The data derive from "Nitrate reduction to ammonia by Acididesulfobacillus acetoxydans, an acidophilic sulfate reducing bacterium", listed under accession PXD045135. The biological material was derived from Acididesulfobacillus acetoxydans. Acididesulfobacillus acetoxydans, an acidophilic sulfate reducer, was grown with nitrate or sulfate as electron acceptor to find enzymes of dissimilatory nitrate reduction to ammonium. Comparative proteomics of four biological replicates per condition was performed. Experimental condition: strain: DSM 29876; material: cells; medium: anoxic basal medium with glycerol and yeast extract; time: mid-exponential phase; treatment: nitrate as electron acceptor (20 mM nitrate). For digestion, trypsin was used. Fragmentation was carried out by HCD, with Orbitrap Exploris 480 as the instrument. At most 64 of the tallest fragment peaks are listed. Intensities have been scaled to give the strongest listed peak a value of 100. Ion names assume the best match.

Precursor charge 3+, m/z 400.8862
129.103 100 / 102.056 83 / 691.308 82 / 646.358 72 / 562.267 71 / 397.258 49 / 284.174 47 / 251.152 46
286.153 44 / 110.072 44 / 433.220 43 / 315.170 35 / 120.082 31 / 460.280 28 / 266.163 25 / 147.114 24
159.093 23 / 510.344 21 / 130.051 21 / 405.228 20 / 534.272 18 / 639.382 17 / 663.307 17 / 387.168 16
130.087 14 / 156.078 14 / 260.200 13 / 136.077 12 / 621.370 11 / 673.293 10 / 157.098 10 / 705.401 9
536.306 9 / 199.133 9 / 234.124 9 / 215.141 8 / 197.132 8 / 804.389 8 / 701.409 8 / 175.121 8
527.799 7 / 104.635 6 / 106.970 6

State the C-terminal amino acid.
That is lysine (K).

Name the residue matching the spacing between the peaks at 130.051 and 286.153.
The two peaks differ by 156.102; this matches arginine (R), residue mass 156.101.

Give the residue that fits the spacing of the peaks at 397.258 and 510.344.
The separation is 113.086, consistent with leucine or isoleucine (L/I) at residue mass 113.084.

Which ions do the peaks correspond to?
147.114 [y1]; 284.174 [y2]; 397.258 [y3]; 199.133 [y3++]; 510.344 [y4]; 639.382 [y5]; 536.306 [y8++]; 130.051 [b1]; 286.153 [b2]; 433.220 [b3]; 562.267 [b4]; 691.308 [b5]; 804.389 [b6]; 129.103 [y1-H2O]; 130.087 [y1-NH3]; 266.163 [y2-H2O]; 673.293 [b5-H2O]; 102.056 [a1]; 405.228 [a3]; 534.272 [a4]; 251.152 [int LH]; 110.072 [immonium H]; 120.082 [immonium F]

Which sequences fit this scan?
{"(+42.01)-SRFEEILHK": "firm"}

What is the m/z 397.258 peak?
Peak at m/z 397.258, assigned y3: the last 3 residues (LHK), charge 1+.